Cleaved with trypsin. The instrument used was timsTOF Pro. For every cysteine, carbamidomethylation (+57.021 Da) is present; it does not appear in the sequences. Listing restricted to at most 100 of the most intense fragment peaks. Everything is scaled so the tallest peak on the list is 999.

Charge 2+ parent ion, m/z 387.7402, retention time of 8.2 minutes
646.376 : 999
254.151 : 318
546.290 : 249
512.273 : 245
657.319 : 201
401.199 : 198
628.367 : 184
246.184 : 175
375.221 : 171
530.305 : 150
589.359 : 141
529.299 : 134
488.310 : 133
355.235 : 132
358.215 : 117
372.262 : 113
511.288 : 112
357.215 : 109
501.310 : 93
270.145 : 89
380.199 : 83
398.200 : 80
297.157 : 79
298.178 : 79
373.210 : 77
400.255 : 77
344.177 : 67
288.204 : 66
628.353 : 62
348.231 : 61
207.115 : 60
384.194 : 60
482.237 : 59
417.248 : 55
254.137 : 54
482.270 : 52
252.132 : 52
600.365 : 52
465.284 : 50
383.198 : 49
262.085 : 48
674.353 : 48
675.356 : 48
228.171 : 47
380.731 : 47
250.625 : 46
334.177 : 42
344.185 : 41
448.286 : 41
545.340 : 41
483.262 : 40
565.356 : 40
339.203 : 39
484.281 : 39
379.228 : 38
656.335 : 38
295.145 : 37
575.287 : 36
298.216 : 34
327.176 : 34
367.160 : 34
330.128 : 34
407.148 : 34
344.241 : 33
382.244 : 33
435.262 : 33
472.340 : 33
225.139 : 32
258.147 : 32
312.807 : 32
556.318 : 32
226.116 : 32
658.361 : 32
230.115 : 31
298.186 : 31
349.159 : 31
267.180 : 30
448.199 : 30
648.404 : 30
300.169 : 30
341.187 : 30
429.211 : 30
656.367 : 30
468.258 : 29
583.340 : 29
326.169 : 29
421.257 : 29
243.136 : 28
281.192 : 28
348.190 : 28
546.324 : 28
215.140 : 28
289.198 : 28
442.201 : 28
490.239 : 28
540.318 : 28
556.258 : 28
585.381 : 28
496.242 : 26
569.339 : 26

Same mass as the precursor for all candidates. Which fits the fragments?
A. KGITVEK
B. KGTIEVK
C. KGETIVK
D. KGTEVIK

It's B: KGTIEVK. Per candidate, the matched b and y ions number 5 for A, 8 for B, 5 for C and 5 for D.

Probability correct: 0.99
Annotation:
| m/z | ion |
|---|---|
| 228.171 | y2-H2O |
| 246.184 | y2 |
| 270.145 | b3-NH3 |
| 357.215 | y3-H2O |
| 372.262 | a4 |
| 375.221 | y3 |
| 379.228 | precursor-NH3 2+ |
| 382.244 | b4-H2O |
| 400.255 | b4 |
| 488.310 | y4 |
| 511.288 | b5-H2O |
| 512.273 | b5-NH3 |
| 529.299 | b5 |
| 589.359 | y5 |
| 628.367 | b6 |
| 646.376 | y6 |